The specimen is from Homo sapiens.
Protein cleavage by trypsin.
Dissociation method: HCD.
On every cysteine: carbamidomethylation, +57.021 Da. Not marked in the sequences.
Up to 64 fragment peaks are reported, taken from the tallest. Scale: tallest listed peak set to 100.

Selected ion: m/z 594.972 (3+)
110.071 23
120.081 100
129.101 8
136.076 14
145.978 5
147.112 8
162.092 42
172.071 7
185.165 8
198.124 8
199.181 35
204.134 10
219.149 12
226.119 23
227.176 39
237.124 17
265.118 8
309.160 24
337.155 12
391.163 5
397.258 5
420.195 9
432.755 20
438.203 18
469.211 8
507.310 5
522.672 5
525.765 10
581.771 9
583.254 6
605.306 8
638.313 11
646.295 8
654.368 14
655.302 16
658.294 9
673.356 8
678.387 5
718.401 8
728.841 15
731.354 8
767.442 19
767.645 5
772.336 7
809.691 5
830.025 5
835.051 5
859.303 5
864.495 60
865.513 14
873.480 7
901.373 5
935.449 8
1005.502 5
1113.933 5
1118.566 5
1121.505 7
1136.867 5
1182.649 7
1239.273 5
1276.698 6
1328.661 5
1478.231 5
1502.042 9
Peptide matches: {"(ac)-FFTYGNFPLEQHLK": "very likely, 90%"}
Chemical formula: C87H119N19O22 | Intensity explained: 57% | Source protein: Presequence protease, mitochondrial (PITRM1, Q5JRX3) | Protein's organism: Homo sapiens | Neutral mass: 1781.894 Da | Order not shown by the fragments: F1-F2, E10-Q11, H12-L13
Fragment annotation:
110.071 23 Imm-H
120.081 100 Imm-F
129.101 8 unknown
136.076 14 Imm-Y
145.978 5 unknown
147.112 8 y1
162.092 42 a1
172.071 7 int. GN
185.165 8 unknown
198.124 8 unknown
199.181 35 unknown
204.134 10 unknown
219.149 12 unknown
226.119 23 unknown
227.176 39 unknown
237.124 17 int. TY-CO
265.118 8 int. TY
309.160 24 a2
337.155 12 b2
391.163 5 unknown
397.258 5 y3
420.195 9 b3-H2O
432.755 20 y7 2+
438.203 18 b3
469.211 8 int. FTYG
507.310 5 y4-H2O
522.672 5 unknown
525.765 10 unknown
581.771 9 unknown
583.254 6 b4-H2O
605.306 8 int. PLEQH
638.313 11 unknown
646.295 8 unknown
654.368 14 y5
655.302 16 unknown
658.294 9 b5
673.356 8 y11 2+
678.387 5 unknown
718.401 8 unknown
728.841 15 unknown
731.354 8 unknown
767.442 19 y6
767.645 5 unknown
772.336 7 b6
809.691 5 unknown
830.025 5 unknown
835.051 5 unknown
859.303 5 unknown
864.495 60 y7
865.513 14 unknown
873.480 7 unknown
901.373 5 b7-H2O
935.449 8 unknown
1005.502 5 unknown
1113.933 5 unknown
1118.566 5 unknown
1121.505 7 unknown
1136.867 5 unknown
1182.649 7 y10
1239.273 5 unknown
1276.698 6 unknown
1328.661 5 y11-NH3
1478.231 5 unknown
1502.042 9 unknown